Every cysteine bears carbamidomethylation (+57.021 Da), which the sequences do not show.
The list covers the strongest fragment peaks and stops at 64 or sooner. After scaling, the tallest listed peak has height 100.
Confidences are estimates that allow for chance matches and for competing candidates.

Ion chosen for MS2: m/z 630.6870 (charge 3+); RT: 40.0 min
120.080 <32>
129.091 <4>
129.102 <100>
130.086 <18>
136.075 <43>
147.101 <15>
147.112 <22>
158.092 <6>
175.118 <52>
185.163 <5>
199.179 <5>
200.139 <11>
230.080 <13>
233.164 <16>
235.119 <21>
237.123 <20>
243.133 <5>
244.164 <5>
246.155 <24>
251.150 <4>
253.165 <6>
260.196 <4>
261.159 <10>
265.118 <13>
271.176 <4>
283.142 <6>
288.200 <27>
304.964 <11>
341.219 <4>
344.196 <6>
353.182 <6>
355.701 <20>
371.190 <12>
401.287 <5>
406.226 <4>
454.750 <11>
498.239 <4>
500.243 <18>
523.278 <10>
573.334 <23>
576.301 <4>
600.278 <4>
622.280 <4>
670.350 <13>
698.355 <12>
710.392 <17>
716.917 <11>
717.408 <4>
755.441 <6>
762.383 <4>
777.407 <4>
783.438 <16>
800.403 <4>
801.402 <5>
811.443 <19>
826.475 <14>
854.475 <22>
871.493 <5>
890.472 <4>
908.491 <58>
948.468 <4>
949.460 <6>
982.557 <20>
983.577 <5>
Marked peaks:
  175.12 y1 +R
  288.20 y2 +I
  401.29 y3 +I
  573.33 y5 +GD
  710.39 y6 +H
  355.70 y6++
  811.44 y7 +T
  406.23 y7++
  908.49 y8 +P
  454.75 y8++
  500.24 b4
  670.35 b6 +GL
  783.44 b7 +L
  854.48 b8 +A
  982.56 b9 +K
  158.09 y1-NH3
  271.18 y2-NH3
  890.47 y8-H2O
  253.17 b2-NH3
  755.44 a7
  826.48 a8
Top hit: LRDN(deam)GLLAKPTHGDIIR
ID confidence: fairly high, 90%
Intensity explained: 41%
Precursor neutral mass: 1889.039 Da

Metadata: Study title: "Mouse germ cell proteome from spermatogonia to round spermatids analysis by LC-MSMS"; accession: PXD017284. Organism(s): Mus musculus. The sample: material: male germ cells; fraction: fraction 3. Digestion enzyme: trypsin. The mass spectrometer used was Q Exactive HF, with HCD as the fragmentation method.